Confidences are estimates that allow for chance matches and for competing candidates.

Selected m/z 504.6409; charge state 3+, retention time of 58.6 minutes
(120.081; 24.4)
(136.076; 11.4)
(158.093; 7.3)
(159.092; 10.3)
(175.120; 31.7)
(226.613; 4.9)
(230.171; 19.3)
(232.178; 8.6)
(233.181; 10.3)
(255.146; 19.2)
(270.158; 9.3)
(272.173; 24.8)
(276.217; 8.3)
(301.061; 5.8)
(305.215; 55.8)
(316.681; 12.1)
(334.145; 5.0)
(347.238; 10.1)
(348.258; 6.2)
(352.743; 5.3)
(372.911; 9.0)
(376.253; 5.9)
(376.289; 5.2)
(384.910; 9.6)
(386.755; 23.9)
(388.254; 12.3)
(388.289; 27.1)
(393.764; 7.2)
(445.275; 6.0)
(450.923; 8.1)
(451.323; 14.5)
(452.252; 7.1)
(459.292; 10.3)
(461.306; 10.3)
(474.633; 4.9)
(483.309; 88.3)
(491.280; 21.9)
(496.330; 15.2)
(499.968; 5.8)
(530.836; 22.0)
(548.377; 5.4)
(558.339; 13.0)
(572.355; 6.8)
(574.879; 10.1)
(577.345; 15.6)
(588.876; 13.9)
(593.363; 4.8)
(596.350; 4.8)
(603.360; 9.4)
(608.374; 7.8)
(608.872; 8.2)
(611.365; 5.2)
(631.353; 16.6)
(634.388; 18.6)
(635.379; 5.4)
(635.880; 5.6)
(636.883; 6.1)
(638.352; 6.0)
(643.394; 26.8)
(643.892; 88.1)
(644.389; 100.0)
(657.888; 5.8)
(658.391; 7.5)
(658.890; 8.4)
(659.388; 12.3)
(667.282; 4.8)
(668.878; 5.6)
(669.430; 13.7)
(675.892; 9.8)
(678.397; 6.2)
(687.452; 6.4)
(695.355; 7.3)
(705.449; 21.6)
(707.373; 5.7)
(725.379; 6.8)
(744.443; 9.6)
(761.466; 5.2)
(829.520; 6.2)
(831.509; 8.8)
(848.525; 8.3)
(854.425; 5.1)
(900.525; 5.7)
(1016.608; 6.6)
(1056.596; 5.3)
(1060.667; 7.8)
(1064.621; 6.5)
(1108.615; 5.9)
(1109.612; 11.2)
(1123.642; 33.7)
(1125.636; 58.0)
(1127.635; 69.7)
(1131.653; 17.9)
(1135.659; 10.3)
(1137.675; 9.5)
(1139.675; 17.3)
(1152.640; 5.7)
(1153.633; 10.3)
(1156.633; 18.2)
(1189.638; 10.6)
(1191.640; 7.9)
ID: [TMTpro]-M[Oxidation]GWIK[TMTpro]PR
Confidence: fairly confident, 90%
Modified residues: a TMTpro tag on the N-terminus, oxidation on M1 and a TMTpro tag on K5
Molecular formula: C57[13C]14H116N14[15N]4O15S
Theoretical neutral mass: 1510.8939 Da
Precursor mass error: +4.6 ppm
Observed mass: 1510.901 Da
Residues the ladder does not order: G2-W3
Annotated peaks: 158.09: y1-17, 159.09: imm(W), 175.12: y1, 255.15: y2-17, 272.17: y2, 305.22: whole tag, 352.74: y3(2+), 445.28: b2-64, 452.25: b1, 483.31: precursor-64(3+), 530.84: y6(2+), 631.35: b3-64, 687.45: y3-17, 695.36: b3, 744.44: b4-64, 1060.67: y6

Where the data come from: Species sampled: Mus musculus. The study examines how protein solubility in mouse cerebellum changes with age, profiling soluble and insoluble (insolubilome) tissue fractions. Samples were pooled in one 18-plex TMT set, and each run is one basic pH reverse phase fraction of that pooled mix. Experimental condition: run type: fraction series; material: cerebellum; fraction: 30. Proteins were proteolysed with trypsin. Instrument: Orbitrap Exploris 480 (fragmentation by HCD).